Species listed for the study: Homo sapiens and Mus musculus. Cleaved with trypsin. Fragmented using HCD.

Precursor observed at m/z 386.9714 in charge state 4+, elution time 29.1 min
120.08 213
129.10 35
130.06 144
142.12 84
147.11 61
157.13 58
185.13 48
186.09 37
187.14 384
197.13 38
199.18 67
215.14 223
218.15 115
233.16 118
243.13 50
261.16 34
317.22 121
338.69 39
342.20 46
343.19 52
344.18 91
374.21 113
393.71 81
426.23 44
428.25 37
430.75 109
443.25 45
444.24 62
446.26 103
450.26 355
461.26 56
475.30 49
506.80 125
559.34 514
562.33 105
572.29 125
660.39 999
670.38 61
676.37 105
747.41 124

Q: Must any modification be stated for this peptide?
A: No modifications to list.

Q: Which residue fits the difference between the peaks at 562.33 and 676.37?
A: Here the gap is 114.04, a match for asparagine (N) with its residue mass of 114.04.

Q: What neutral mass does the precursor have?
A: 1543.856 Da, calculated as (m/z − 1.00728) × 4.

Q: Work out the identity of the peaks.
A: y1 +K (147.11) | y4 +ATR (475.30) | y5 +S (562.33) | y6 +N (676.37) | y6^2+ (338.69) | y7 +A (747.41) | y7^2+ (374.21) | y8^2+ +L (430.75) | b2 +RW (343.19) | b3 +T (444.24) | b4 +Q (572.29) | y1-18 (129.10) | b3-18 (426.23)

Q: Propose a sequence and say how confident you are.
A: RWTQLLANSATRK [99%]